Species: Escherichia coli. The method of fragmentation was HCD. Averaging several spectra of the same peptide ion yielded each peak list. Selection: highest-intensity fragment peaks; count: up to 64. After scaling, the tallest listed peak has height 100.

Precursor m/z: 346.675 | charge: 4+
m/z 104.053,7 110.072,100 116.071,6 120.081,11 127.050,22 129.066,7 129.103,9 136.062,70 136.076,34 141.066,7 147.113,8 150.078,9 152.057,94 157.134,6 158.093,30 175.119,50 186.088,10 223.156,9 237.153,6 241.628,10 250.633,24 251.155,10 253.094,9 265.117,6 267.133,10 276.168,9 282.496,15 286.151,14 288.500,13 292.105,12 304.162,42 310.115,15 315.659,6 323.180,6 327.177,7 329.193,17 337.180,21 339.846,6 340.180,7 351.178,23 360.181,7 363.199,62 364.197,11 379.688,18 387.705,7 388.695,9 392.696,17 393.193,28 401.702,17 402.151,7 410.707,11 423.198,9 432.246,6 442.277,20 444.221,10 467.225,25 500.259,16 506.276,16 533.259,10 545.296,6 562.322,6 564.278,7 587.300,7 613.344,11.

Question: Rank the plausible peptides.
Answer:
1. EQHRPATPYER - secure, 99%

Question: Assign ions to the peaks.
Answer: 110.072 is imm(H), 175.119 is y1, 304.162 is y2, 136.076 is imm(Y), 158.093 is y1-NH3, 467.225 is y3, 351.178 is b6-H2O²⁺, 401.702 is b7-H2O²⁺, 286.151 is y2-H2O, 410.707 is b7²⁺, 533.259 is b4-H2O, 267.133 is b4-H2O²⁺, 564.278 is y4, 360.181 is b6²⁺, 315.659 is b5-H2O²⁺

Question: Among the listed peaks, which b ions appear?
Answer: b6 and b7.